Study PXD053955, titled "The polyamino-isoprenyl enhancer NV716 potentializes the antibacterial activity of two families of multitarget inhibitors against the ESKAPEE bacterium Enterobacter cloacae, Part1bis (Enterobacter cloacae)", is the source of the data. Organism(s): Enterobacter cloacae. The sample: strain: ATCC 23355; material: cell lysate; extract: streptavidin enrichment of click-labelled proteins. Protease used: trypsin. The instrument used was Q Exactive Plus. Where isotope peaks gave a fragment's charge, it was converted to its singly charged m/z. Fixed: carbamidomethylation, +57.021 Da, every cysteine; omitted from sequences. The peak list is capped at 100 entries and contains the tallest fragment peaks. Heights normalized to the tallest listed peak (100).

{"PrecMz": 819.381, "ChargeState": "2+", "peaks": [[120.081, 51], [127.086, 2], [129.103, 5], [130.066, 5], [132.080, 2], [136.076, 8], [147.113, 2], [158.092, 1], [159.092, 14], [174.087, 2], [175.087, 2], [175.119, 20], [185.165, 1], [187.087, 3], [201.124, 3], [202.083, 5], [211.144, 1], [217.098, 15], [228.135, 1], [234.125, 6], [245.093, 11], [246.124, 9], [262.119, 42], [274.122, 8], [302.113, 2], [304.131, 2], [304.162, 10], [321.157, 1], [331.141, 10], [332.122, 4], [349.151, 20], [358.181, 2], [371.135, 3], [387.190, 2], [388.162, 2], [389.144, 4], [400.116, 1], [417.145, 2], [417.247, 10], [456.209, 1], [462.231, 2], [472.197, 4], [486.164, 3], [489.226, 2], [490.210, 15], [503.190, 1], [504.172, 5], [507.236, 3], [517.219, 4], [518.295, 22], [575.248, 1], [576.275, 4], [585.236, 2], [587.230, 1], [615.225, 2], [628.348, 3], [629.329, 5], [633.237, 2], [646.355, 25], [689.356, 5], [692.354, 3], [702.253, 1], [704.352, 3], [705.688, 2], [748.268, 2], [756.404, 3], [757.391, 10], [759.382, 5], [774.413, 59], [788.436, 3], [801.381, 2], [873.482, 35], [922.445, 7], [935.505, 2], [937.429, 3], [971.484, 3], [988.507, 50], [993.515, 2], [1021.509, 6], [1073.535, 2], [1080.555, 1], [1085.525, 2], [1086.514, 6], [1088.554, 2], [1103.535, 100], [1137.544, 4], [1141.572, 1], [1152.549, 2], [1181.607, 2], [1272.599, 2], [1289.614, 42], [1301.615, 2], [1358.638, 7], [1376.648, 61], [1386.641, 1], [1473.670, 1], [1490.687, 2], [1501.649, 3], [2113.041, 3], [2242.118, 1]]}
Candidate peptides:
1. FNSWDDVQQTLER [99%]
Modified residues: none
Molecular formula: C71H104N20O25
Share of listed intensity explained: 81%
Bond coverage: 12 of 12
Protein match: NADPH-dependent 7-cyano-7-deazaguanine reductase (queF, A0A7H8UGN2)
Location: 104-116
Organism: Enterobacter cloacae
Order taken from the database: none
Identified fragments: 120.08 (imm F), 158.09 (y1-NH3), 159.09 (imm W), 174.09 (internal-NS-CO), 175.12 (y1), 202.08 (internal-NS), 228.14 (internal-VQ), 234.13 (a2), 245.09 (b2-NH3), 246.12 (internal-SW-CO), 262.12 (b2), 274.12 (internal-SW), 302.11 (internal-WD), 304.16 (y2), 321.16 (a3), 331.14 (b3-H2O), 332.12 (b3-NH3), 349.15 (b3), 371.14 (internal-SWD-H2O), 388.16 (internal-NSW), 389.14 (internal-SWD), 417.15 (internal-WDD), 417.25 (y3), 503.19 (internal-NSWD), 504.17 (internal-SWDD), 517.22 (b4-H2O), 518.30 (y4), 628.35 (y5-H2O), 629.33 (y5-NH3), 633.24 (b5-NH3), 646.36 (y5), 756.40 (y6-H2O), 757.39 (y6-NH3), 774.41 (y6), 873.48 (y7), 971.48 (y8-NH3), 988.51 (y8), 1085.53 (y9-H2O), 1086.51 (y9-NH3), 1103.54 (y9), 1272.60 (y10-NH3), 1289.61 (y10), 1358.64 (y11-H2O), 1376.65 (y11), 1473.67 (y12-NH3), 1490.69 (y12)